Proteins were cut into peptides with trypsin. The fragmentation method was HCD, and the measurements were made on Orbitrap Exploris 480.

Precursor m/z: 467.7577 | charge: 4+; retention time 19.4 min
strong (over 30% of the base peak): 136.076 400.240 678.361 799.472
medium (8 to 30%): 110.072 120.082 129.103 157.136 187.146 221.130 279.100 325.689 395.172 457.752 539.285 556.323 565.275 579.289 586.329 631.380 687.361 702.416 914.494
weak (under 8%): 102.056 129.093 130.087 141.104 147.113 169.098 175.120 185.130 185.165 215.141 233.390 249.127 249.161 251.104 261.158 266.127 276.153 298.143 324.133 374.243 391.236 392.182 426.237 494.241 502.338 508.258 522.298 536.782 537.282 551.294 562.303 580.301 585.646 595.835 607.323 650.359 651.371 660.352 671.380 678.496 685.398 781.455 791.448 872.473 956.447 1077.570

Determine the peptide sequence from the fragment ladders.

Neutral mass 1867.002 Da (precursor m/z 467.7577, 4+).

Series: y; read from: C-terminus; start: water plus a proton (19.018):
y1 147.113: +128.095 = K
y? 261.158: +114.045 = a mass that would fit N, or G + G
y? 374.243: +113.085 = L/I
y? 502.338: +128.095 = K
y? 631.380: +129.042 = E
y? 702.416: +71.036 = A
y? 799.472: +97.056 = P
y? 914.494: +115.022 = D
y? 1077.570: +163.076 = Y
What remains between the final y ion and the whole peptide (MH+)? 790.44 = a gap, not read here

The b-ion series, read from the N-terminus, with a start of 1.007 (one proton):
b2 185.130: +184.123 = a gap that fits A + L/I (order open)
b? 508.258: +323.128 = a gap that fits H + W (order open)
b? 579.289: +71.031 = A
b? 678.361: +99.072 = V
b? 791.448: +113.087 = L/I

What the steps support is <184.123><323.128>AVLYDPAEKL<114.045>K; they leave the rest open. L = Leu or Ile.

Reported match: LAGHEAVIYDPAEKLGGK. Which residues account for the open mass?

184.123 Da is LA, whose residues add up to 184.121.
323.128 Da is GHE, whose residues add up to 323.123.
114.045 Da is GG, whose residues add up to 114.043.
The peptide's calculated mass is 1866.984 Da.

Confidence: 0.99
Assignments: Imm-E = 102.056, Imm-H = 110.072, y1-H2O = 129.103, y1-NH3 = 130.087, Imm-Y = 136.076, PA-CO internal = 141.104, y1 = 147.113, a2 = 157.136, PA internal = 169.098, b2 = 185.130, YD-CO internal = 251.104, y3 = 261.158, AGH internal = 266.127, YD internal = 279.100, PAE internal = 298.143, GHE internal = 324.133, y4 = 374.243, y8-H2O^2 = 391.236, IYD internal = 392.182, AGHE internal = 395.172, y8^2 = 400.240, PAEK internal = 426.237, y9^2 = 457.752, y5 = 502.338, b5 = 508.258, y10^2 = 539.285, a6 = 551.294, b6 = 579.289, y17^3 = 585.646, y11^2 = 595.835, y6 = 631.380, b7-H2O = 660.352, b7 = 678.361, y7-NH3 = 685.398, y7 = 702.416, y8-H2O = 781.455, b8 = 791.448, y8 = 799.472, y9 = 914.494, y10 = 1077.570